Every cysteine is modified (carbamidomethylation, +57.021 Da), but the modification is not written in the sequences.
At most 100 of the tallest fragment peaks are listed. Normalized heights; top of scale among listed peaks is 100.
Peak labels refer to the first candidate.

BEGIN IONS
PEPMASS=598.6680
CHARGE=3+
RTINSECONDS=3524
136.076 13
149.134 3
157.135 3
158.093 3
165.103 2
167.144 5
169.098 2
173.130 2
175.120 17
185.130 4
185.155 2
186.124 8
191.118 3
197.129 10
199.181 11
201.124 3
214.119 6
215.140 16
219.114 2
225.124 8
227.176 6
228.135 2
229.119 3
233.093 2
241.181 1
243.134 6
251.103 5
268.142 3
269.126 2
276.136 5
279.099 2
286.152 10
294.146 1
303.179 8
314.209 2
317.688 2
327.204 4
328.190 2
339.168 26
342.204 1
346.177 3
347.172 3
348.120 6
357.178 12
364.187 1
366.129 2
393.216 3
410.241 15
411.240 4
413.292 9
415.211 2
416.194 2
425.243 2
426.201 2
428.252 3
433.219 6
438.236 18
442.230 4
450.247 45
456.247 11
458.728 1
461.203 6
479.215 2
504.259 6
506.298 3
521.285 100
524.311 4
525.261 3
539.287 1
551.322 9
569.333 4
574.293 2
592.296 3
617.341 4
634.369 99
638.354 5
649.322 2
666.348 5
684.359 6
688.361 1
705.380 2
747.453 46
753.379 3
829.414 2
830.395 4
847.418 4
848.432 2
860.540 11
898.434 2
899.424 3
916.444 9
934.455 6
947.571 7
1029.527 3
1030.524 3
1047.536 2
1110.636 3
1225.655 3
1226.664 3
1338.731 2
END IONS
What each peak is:
175.120	y1
303.179	y2
450.247	y3
521.285	y4
634.369	y5
317.688	y5²⁺
747.453	y6
860.540	y7
947.571	y8
1110.636	y9
1225.655	y10
243.134	b2
357.178	b3
456.247	b4
569.333	b5
684.359	b6
847.418	b7
934.455	b8
1047.536	b9
158.093	y1-NH3
286.152	y2-NH3
433.219	y3-NH3
504.259	y4-NH3
617.341	y5-NH3
225.124	b2-H2O
339.168	b3-H2O
438.236	b4-H2O
551.322	b5-H2O
666.348	b6-H2O
829.414	b7-H2O
830.395	b7-NH3
916.444	b8-H2O
1029.527	b9-H2O
215.140	a2
428.252	a4
157.135	int IA-CO
173.130	int SL-CO
185.130	int IA
186.124	int NV-CO
191.118	int AF-CO
199.181	int LL-CO
201.124	int SL
214.119	int NV
219.114	int AF
227.176	int LL
228.135	int LN
229.119	int LD
233.093	int YS-H2O
251.103	int YS
276.136	int FQ
279.099	int DY
314.209	int SLL
327.204	int LNV
328.190	int VLD
346.177	int YSL-H2O
347.172	int AFQ
348.120	int DYS-H2O
364.187	int YSL
366.129	int DYS
442.230	int NVLD
479.215	int LDYS
136.076	immonium Y
1030.524	b9-H2O M+1
1226.664	y10 M+1
Putative peptide: ELNVLDYSLLIAFQR
Posterior probability: 0.99
Modifications: none; Formula: C83H132N20O24; Calculated monoisotopic mass: 1792.9723 Da; Error: +5.5 ppm; Bonds covered: 13 of 14; Source protein: Phosphatidylinositol 4-phosphate 5-kinase-like protein 1 (PIP5KL1, Q5T9C9); Position in protein: 274-288; Neutral mass: 1792.982 Da; Order not fixed by the main ion series: E1-L2

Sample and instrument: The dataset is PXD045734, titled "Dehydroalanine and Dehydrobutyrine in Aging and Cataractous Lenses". The sample under study is from Homo sapiens. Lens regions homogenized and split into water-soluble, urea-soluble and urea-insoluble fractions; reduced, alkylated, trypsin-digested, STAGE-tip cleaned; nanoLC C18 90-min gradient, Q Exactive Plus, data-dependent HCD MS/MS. The sample: material: lens fiber cells; extract: urea-insoluble fraction; lens region: outer nucleus. The proteins underwent trypsin digestion. The fragmentation method was HCD.